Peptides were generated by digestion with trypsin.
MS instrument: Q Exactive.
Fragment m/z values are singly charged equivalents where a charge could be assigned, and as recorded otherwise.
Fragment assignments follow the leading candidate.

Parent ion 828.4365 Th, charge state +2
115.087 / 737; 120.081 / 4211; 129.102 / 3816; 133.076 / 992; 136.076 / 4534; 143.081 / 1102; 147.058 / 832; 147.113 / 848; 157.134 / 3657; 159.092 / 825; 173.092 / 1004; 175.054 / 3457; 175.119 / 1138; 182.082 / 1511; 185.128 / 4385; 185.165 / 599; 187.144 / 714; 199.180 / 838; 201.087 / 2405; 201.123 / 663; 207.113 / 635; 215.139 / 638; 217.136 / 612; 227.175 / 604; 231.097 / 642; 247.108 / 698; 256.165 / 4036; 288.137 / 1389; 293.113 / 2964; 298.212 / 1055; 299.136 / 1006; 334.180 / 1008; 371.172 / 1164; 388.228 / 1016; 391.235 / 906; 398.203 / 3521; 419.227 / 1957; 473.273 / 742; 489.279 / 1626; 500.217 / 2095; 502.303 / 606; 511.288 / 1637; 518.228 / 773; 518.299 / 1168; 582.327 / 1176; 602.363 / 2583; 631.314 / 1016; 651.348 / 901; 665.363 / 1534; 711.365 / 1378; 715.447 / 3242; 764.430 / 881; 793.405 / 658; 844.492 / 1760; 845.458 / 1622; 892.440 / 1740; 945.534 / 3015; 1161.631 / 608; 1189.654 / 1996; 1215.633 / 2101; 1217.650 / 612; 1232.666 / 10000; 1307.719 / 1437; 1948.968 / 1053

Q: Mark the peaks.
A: 182.08 (y1), 892.44 (y8), 185.13 (b2), 256.17 (b3), 419.23 (b4), 518.30 (b5), 665.36 (b6), 764.43 (b7), 1161.63 (b11), 293.11 (y2-H2O), 157.13 (a2), 391.24 (a4), 299.14 (internal PSN), 398.20 (internal VPSN), 511.29 (internal PSNVI), 582.33 (internal PSNVIA), 120.08 (imm F), 136.08 (imm Y)

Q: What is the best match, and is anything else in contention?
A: ALAYVFVPSNVIAEY (very high, 98%)

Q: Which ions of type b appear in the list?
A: b2, b3, b4, b5, b6, b7 and b11.